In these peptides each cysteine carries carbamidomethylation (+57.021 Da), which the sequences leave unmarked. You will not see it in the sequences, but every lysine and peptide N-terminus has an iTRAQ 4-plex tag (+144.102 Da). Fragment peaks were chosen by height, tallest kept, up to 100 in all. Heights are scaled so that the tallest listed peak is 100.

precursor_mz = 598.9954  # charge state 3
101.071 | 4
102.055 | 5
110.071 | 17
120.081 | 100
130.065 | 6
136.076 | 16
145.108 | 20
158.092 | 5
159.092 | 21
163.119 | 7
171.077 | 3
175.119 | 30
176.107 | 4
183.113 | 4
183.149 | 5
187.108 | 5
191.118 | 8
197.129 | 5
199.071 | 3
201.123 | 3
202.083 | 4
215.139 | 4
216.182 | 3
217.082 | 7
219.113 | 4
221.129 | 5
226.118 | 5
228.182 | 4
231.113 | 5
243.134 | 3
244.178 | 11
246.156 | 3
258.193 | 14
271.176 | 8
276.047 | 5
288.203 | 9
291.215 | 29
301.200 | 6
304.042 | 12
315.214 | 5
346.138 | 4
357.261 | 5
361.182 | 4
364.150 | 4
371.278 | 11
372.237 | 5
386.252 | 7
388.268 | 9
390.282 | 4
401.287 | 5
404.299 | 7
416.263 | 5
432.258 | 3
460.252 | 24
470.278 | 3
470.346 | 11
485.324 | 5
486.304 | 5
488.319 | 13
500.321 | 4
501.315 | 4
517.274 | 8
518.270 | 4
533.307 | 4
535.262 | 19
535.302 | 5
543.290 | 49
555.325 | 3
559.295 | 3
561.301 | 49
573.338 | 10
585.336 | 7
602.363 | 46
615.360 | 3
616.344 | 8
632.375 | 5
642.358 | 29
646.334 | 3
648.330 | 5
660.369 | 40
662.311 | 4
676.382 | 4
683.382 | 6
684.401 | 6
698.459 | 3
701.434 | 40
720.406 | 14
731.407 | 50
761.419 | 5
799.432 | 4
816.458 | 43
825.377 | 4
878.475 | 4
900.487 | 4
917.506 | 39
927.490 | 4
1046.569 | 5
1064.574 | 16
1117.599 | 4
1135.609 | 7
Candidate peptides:
#1 VSETVAFTDVNSILR	0.99
Theoretical neutral mass: 1793.9645 Da
Error: -0.1 ppm
Bond coverage: 13 of 14
Matched peaks: 102.055 [immonium E], 120.081 [immonium F], 145.108 [whole tag], 158.092 [y1-NH3], 175.119 [y1], 183.113 [int(TV-H2O)], 191.118 [int(AF-CO)], 199.071 [int(SE-H2O)], 201.123 [int(TV)], 202.083 [int(NS)], 216.182 [a1], 217.082 [int(SE)], 219.113 [int(AF)], 244.178 [b1], 271.176 [y2-NH3], 288.203 [y2], 346.138 [int(FTD-H2O)], 364.150 [int(FTD)], 401.287 [y3], 432.258 [a3], 460.252 [b3], 488.319 [y4], 533.307 [a4], 543.290 [b4-H2O], 561.301 [b4], 585.336 [y5-NH3], 602.363 [y5], 632.375 [a5], 642.358 [b5-H2O], 660.369 [b5], 684.401 [y6-NH3], 701.434 [y6], 731.407 [b6], 799.432 [y7-NH3], 816.458 [y7], 878.475 [b7], 900.487 [y8-NH3], 917.506 [y8], 1046.569 [y9-H2O], 1064.574 [y9], 1117.599 [y10-H2O], 1135.609 [y10]

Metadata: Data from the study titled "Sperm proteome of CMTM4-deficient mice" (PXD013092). Sample source (organism): Mus musculus. Experimental condition: material: sperm; itraq mix: Cmtm4 knockout and wild type. The digesting enzyme was trypsin. The instrument used was Q Exactive.